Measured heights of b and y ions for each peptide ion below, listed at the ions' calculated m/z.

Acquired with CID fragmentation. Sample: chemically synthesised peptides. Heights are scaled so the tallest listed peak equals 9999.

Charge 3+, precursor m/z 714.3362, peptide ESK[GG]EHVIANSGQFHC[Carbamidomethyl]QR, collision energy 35
- 708.844 [9999] [y12++]
- 777.373 [4899] [y13++]
- 600.267 [4799] [y4]
- 697.837 [4399] [b12++]
- 602.767 [3798] [y10++]
- 659.309 [3401] [y11++]
- 747.336 [3300] [y5]
- 463.208 [3100] [y3]
- 567.249 [2500] [y9++]
- 510.227 [2400] [y8++]
- 374.171 [1700] [y5++]
- 841.894 [1700] [y14++]
- 919.916 [1400] [b15++]
- 466.711 [1200] [y7++]
- 300.637 [1100] [y4++]
- 875.394 [1000] [y6]
- 932.416 [1000] [y7]
- 983.945 [1000] [b16++]
- 303.178 [800] [y2]
- 633.807 [800] [b11++]
- 824.390 [800] [b6]
- 1019.448 [800] [y8]
- 459.220 [700] [b3]
- 839.900 [700] [b14++]
- 1204.528 [600] [y10]
- 605.297 [500] [b10++]
- 937.474 [500] [b7]
- 962.963 [500] [y15++]
- 438.201 [400] [y6++]
- 588.262 [400] [b4]
- 1008.511 [400] [b8]
- 1133.490 [400] [y9]
- 725.321 [300] [b5]
- 771.371 [300] [b13++]
- 469.241 [200] [b7++]
- 561.781 [200] [b9++]
- 1006.479 [200] [y16++]
- 1122.554 [200] [b9]
- 1209.586 [200] [b10]
- 1317.612 [200] [y11]

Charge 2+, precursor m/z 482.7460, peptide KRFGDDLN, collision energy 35
- 416.719 [9999] [b7++]
- 719.347 [9706] [b6]
- 360.177 [5585] [b6++]
- 832.431 [3530] [b7]
- 246.145 [3235] [y2]
- 604.320 [2353] [b5]
- 476.199 [1177] [y4]
- 836.390 [1177] [y7]
- 285.203 [882] [b2]
- 361.172 [588] [y3]
- 418.698 [588] [y7++]
- 680.289 [588] [y6]
- 489.293 [294] [b4]

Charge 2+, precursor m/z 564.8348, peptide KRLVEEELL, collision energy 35
- 499.287 [9999] [b8++]
- 884.484 [1800] [b7]
- 442.745 [1200] [b7++]
- 626.398 [1000] [b5]
- 755.441 [1000] [b6]
- 497.356 [800] [b4]
- 245.186 [700] [y2]
- 997.568 [600] [b8]
- 285.203 [300] [b2]
- 378.224 [200] [b6++]
- 398.287 [200] [b3]
- 503.271 [200] [y4]
- 1000.567 [200] [y8]
- 500.787 [100] [y8++]

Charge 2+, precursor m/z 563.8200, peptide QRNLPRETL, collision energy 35
- 518.293 [9999] [y4]
- 498.273 [9760] [b8++]
- 615.346 [6904] [y5]
- 447.749 [5712] [b7++]
- 842.473 [5712] [y7]
- 512.294 [4523] [b4]
- 383.228 [3808] [b6++]
- 499.791 [3571] [y8++]
- 728.430 [3095] [y6]
- 364.719 [2142] [y6++]
- 285.167 [1428] [b2]
- 399.210 [1428] [b3]
- 233.150 [714] [y2]
- 362.192 [476] [y3]
- 421.740 [476] [y7++]
- 609.347 [476] [b5]

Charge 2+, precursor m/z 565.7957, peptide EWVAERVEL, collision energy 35
- 500.248 [9999] [b8++]
- 516.314 [1700] [y4]
- 486.235 [1600] [b4]
- 716.394 [1600] [y6]
- 501.274 [1400] [y8++]
- 870.447 [1000] [b7]
- 999.489 [900] [b8]
- 645.357 [700] [y5]
- 815.462 [700] [y7]
- 261.145 [300] [y2]
- 316.129 [300] [b2]
- 408.235 [300] [y7++]
- 415.198 [300] [b3]
- 435.727 [300] [b7++]
- 360.213 [200] [y3]
- 386.193 [100] [b6++]

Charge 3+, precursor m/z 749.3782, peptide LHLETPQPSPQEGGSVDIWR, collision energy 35
- 622.307 [9999] [y11++]
- 714.349 [8500] [y13++]
- 819.436 [5400] [b7]
- 1003.521 [3601] [b9]
- 826.905 [2700] [y15++]
- 889.453 [2099] [y8]
- 679.341 [1899] [b12++]
- 1243.607 [1800] [y11]
- 594.325 [1400] [b5]
- 707.852 [1100] [b13++]
- 1018.495 [1100] [y9]
- 832.431 [900] [y7]
- 493.277 [800] [b4]
- 589.309 [800] [y4]
- 614.820 [700] [b11++]
- 877.429 [700] [y16++]
- 943.468 [700] [b18++]
- 502.264 [600] [b9++]
- 829.413 [600] [b16++]
- 688.378 [500] [y5]
- 736.362 [500] [b14++]
- 779.878 [500] [b15++]
- 886.926 [500] [b17++]
- 410.222 [400] [b7++]
- 474.282 [400] [y3]
- 775.410 [400] [y6]
- 1036.508 [400] [b19++]
- 1427.691 [400] [y13]
- 361.198 [300] [y2]
- 998.492 [300] [y18++]
- 251.150 [200] [b2]
- 364.234 [200] [b3]
- 458.748 [200] [b8++]
- 665.823 [200] [y12++]
- 941.950 [200] [y17++]
- 1146.554 [200] [y10]
- 691.377 [100] [b6]
- 778.379 [100] [y14++]
- 1228.632 [100] [b11]
- 1330.639 [100] [y12]

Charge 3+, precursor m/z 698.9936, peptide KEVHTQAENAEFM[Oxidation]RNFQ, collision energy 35
- 974.952 [9999] [b16++]
- 554.773 [2700] [b10++]
- 901.418 [2700] [b15++]
- 619.294 [2300] [b11++]
- 858.393 [2300] [y6]
- 766.346 [1200] [b13++]
- 711.324 [1100] [y5]
- 987.435 [1100] [y7]
- 564.289 [1000] [y4]
- 519.254 [800] [b9++]
- 923.458 [700] [b8]
- 494.272 [600] [b4]
- 294.145 [500] [y2]
- 429.700 [500] [y6++]
- 462.233 [500] [b8++]
- 844.396 [500] [b14++]
- 651.283 [400] [y10++]
- 750.830 [400] [y12++]
- 794.416 [400] [b7]
- 801.354 [400] [y13++]
- 869.884 [400] [y14++]
- 983.939 [400] [y16++]
- 586.761 [300] [y9++]
- 595.320 [300] [b5]
- 692.828 [300] [b12++]
- 723.378 [300] [b6]
- 919.418 [300] [y15++]
- 1037.501 [300] [b9]
- 1058.472 [300] [y8]
- 1108.538 [300] [b10]
- 1172.515 [300] [y9]
- 1237.581 [300] [b11]
- 357.213 [200] [b3]
- 397.711 [200] [b7++]
- 529.740 [200] [y8++]
- 362.193 [100] [b6++]

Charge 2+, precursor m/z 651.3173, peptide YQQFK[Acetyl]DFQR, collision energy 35
- 1010.505 [9999] [y7]
- 882.447 [7001] [y6]
- 565.273 [6000] [y4]
- 735.378 [3999] [y5]
- 292.129 [3899] [b2]
- 737.362 [2500] [b5]
- 450.246 [2300] [y3]
- 505.756 [2300] [y7++]
- 420.188 [1899] [b3]
- 567.256 [1500] [b4]
- 852.389 [1400] [b6]
- 1127.516 [1200] [b8]
- 303.178 [900] [y2]
- 569.786 [800] [y8++]
- 999.457 [800] [b7]

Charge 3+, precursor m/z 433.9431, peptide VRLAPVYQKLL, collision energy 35
- 584.864 [9999] [b10++]
- 332.705 [7299] [y5++]
- 269.179 [7001] [b5++]
- 664.403 [6098] [y5]
- 318.713 [5000] [b6++]
- 636.419 [4299] [b6]
- 501.340 [3601] [y4]
- 400.245 [3501] [b7++]
- 528.322 [1500] [b9++]
- 369.261 [1300] [b3]
- 440.298 [1100] [b4]
- 464.274 [1100] [b8++]
- 373.281 [900] [y3]
- 132.102 [700] [y1]
- 185.134 [400] [b3++]
- 251.173 [400] [y4++]
- 382.239 [400] [y6++]
- 537.351 [400] [b5]
- 245.186 [300] [y2]
- 763.471 [300] [y6]
- 466.284 [200] [y8++]
- 799.482 [200] [b7]
- 522.826 [100] [y9++]
- 600.877 [100] [y10++]